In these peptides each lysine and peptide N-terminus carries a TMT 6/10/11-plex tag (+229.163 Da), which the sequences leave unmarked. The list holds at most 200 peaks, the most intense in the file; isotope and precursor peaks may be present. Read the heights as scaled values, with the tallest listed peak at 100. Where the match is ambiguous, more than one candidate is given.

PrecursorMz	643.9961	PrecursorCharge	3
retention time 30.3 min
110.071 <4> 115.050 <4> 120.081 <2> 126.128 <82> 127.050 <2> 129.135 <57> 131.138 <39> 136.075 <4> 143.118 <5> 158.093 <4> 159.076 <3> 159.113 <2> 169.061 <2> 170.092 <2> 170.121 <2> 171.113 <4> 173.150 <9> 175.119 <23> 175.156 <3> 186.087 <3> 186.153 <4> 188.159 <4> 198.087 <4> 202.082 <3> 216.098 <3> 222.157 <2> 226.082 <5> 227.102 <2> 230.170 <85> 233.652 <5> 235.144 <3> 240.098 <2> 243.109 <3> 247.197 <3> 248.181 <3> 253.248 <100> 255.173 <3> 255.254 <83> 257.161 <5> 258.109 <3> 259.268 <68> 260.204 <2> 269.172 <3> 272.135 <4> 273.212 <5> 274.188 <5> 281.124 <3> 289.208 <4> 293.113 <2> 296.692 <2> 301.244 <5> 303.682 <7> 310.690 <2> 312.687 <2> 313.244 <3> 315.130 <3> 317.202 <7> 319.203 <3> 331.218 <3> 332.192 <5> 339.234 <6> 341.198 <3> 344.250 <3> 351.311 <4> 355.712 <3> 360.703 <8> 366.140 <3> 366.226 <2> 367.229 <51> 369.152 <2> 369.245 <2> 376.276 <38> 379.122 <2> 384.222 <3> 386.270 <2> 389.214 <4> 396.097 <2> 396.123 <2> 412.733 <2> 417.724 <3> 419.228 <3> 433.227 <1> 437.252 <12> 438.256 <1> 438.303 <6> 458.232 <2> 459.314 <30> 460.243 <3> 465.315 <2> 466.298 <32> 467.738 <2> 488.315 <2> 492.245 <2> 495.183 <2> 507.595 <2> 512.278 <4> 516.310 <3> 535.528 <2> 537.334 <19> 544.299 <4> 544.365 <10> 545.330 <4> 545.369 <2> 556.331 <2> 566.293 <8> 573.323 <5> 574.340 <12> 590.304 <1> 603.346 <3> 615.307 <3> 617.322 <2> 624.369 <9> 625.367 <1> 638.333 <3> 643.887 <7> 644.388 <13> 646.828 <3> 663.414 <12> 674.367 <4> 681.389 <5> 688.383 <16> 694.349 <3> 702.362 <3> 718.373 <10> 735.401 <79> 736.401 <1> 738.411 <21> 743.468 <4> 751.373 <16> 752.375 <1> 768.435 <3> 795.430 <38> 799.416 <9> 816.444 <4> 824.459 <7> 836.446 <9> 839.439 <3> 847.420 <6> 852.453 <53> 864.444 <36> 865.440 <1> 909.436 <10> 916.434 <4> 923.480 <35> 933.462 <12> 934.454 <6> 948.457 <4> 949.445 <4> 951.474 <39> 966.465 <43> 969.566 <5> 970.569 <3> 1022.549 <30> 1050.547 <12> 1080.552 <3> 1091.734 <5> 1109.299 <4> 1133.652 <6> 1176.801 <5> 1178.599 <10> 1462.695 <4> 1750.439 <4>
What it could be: {"RFSDESVQNDM[Oxidation]K": "99%"}
Elemental formula: C75[13C]8H134N20[15N]2O28S
Share of listed intensity explained: 39%
Bonds covered: 9 of 11
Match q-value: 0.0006
Order taken from the database: F2-S3, D10-M11
Annotated peaks:
  376.276 y1
  638.333 y3
  386.270 b1
  310.690 b3^2
  735.401 b4
  864.444 b5
  951.474 b6
  1050.547 b7
  1178.599 b8
  646.828 b9^2
  459.314 y2-CH4SO
  574.340 y3-CH4SO
  688.383 y4-CH4SO
  816.444 y5-CH4SO
  516.310 b2-NH3
  603.346 b3-NH3
  718.373 b4-NH3
  847.420 b5-NH3
  933.462 b6-H2O
  836.446 a5
  923.480 a6
  1022.549 a7
  120.081 imm F
  230.170 intact tag
  126.128 reporter
  129.135 reporter
  131.138 reporter
  736.401 b4 13C
  865.440 b5 13C

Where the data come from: The sample under study is from Lathyrus oleraceus subsp. oleraceus. Sample conditions: material: seed protein isolate. Digestion protease: trypsin. Mass spectrometer used: Q Exactive.